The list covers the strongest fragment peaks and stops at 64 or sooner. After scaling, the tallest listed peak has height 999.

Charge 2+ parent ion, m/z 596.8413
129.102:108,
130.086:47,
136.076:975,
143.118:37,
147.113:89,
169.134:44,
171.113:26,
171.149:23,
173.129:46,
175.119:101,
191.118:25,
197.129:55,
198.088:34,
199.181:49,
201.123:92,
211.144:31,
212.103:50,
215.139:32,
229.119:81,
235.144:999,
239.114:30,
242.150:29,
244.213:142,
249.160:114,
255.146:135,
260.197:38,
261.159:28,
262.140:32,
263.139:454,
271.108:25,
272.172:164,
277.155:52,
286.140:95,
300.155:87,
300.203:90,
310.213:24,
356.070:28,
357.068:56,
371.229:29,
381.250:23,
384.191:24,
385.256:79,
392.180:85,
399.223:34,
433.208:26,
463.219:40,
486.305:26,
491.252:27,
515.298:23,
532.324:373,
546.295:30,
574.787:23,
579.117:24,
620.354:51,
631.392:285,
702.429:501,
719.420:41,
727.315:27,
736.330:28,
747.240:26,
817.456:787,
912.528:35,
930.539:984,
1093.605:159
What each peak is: 136.076 = immonium Y, 143.118 = int(AV-CO), 171.113 = int(AV), 175.119 = y1, 201.123 = int(LD-CO), 211.144 = int(LP), 229.119 = int(LD), 235.144 = a2, 249.160 = int(YL-CO), 255.146 = y2-NH3, 261.159 = int(FL), 263.139 = b2, 272.172 = y2, 277.155 = int(YL), 286.140 = int(DAV), 300.155 = int(LDA), 385.256 = y3, 392.180 = int(YLD), 399.223 = int(LDAV), 433.208 = int(DAVF), 463.219 = int(YLDA), 491.252 = b4, 515.298 = y4-NH3, 532.324 = y4, 631.392 = y5, 702.429 = y6, 817.456 = y7, 912.528 = y8-H2O, 930.539 = y8, 1093.605 = y9
Match: VYLDAVFLPR
Confidence: very high, 99%
Chemical formula: C58H89N13O14
Theoretical neutral mass: 1191.6652 Da
Error: +2.4 ppm
Explained intensity: 83%
Cleavages seen: 9 of 9
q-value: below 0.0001
Protein: Zn-dependent peptidase, putative (EHI_124430, C4LZH9)
Protein's organism: Entamoeba histolytica

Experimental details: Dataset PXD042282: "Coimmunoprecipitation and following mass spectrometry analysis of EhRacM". Source organism: Entamoeba histolytica HM-1:IMSS. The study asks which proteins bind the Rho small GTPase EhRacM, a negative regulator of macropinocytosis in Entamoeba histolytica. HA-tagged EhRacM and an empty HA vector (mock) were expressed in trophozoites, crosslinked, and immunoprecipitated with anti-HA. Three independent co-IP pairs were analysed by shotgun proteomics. The protease used was trypsin. Spectra were acquired on Orbitrap Fusion Lumos.